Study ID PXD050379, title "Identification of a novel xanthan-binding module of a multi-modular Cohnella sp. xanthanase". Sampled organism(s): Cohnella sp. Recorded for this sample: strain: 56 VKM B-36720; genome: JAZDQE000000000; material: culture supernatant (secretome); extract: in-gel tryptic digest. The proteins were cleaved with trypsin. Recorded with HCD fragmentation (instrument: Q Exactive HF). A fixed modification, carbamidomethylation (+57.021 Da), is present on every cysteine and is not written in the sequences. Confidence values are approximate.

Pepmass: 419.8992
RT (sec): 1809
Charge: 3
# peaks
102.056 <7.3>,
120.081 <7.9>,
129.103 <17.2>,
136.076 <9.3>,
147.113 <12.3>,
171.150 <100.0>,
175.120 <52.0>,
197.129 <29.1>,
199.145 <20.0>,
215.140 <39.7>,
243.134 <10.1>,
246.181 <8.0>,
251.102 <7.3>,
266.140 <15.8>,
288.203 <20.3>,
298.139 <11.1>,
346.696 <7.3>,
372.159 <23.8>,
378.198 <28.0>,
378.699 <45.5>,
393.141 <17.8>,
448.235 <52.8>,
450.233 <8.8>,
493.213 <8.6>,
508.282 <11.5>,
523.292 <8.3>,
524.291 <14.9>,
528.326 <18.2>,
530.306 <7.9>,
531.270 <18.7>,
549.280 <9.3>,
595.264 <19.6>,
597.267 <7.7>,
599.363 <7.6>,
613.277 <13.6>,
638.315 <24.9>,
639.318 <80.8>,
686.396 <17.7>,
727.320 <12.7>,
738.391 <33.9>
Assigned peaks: 175.120 y1; 528.326 y4; 599.363 y5; 686.396 y6; 508.282 y9++; 243.134 b2; 215.140 a2; 102.056 imm(E)
Proposed sequence: IETDLSAPQKR [99%]
Monoisotopic mass: 1256.6725 Da | Precursor mass error: +2.6 ppm | Bond coverage: 5 of 10 | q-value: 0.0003 | Measured neutral mass: 1256.676 Da | Stretches of unproven order: I1-E2, T3-L5, P8-K10